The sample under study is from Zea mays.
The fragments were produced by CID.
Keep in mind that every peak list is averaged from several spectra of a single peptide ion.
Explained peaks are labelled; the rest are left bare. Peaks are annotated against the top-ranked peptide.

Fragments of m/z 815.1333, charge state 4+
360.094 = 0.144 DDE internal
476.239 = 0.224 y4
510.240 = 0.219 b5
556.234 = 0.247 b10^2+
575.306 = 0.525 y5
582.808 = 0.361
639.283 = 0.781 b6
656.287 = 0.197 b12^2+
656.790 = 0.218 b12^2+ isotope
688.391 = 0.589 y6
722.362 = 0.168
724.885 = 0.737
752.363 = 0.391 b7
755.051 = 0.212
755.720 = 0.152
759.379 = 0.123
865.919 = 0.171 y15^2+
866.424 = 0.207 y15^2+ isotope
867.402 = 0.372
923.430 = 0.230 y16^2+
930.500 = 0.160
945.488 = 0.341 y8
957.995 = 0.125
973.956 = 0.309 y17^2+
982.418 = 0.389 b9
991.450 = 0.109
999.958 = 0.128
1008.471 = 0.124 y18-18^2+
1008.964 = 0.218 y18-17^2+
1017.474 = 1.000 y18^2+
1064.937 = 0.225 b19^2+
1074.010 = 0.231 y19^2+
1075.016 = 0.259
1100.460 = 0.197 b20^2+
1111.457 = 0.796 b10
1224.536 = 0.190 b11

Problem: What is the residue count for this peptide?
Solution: Length: 29 residues.

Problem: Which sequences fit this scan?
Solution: HGLAMEIDDEISTDDNDKEALQEIVNNTK (99%)

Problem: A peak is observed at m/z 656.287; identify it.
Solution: The annotation at m/z 656.287 is b12^2+, which stands for the first 12 residues (HGLAMEIDDEIS), charge 2+.

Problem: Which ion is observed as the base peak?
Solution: That peak, m/z 1017.474, is y18^2+: the last 18 residues (STDDNDKEALQEIVNNTK), charge 2+.